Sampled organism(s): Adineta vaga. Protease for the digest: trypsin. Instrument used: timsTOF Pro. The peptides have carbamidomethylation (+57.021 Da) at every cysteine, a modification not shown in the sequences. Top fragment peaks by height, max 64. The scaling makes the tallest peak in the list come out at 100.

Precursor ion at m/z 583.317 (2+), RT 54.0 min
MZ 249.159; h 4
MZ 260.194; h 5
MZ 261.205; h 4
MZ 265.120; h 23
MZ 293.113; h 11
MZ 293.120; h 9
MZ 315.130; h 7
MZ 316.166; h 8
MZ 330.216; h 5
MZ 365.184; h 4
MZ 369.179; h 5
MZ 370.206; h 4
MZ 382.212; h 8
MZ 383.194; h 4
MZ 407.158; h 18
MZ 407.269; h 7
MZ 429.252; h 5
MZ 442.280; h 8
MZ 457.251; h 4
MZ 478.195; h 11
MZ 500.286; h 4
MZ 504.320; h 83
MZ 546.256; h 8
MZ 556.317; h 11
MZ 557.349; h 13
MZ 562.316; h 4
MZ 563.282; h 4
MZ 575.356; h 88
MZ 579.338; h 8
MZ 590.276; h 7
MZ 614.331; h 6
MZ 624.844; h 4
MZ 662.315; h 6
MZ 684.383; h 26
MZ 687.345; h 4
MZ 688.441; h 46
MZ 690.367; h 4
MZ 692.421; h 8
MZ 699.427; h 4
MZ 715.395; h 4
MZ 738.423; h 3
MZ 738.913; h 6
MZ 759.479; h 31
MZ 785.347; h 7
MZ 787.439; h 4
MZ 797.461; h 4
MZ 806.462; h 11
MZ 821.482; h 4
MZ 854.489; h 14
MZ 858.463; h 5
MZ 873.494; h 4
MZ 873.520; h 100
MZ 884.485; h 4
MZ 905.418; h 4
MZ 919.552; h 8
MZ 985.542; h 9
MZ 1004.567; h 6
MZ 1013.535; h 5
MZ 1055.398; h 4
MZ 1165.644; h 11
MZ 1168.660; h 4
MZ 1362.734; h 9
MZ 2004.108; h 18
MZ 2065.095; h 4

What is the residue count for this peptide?
10 amino acid residues.

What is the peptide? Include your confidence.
{"YENAIAPFIK": "95%"}

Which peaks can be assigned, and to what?
260.194: y2, 265.120: a2, 293.113: b2, 315.130: int(ENA), 316.166: int(APF), 407.158: b3, 407.269: y3, 429.252: int(IAPF), 478.195: b4, 504.320: y4, 575.356: y5, 662.315: b6, 688.441: y6, 759.479: y7, 873.520: y8, 985.542: y9-NH3

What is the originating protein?
Tautomerase cis-CaaD-like domain-containing protein (IZO911_LOCUS23031, A0A818PA31, Adineta steineri), residues 86 to 95 (not unique: other genes encoding it, 4).

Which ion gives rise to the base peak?
m/z 873.520 corresponds to y8, i.e. the last 8 residues (NAIAPFIK), charge 1+.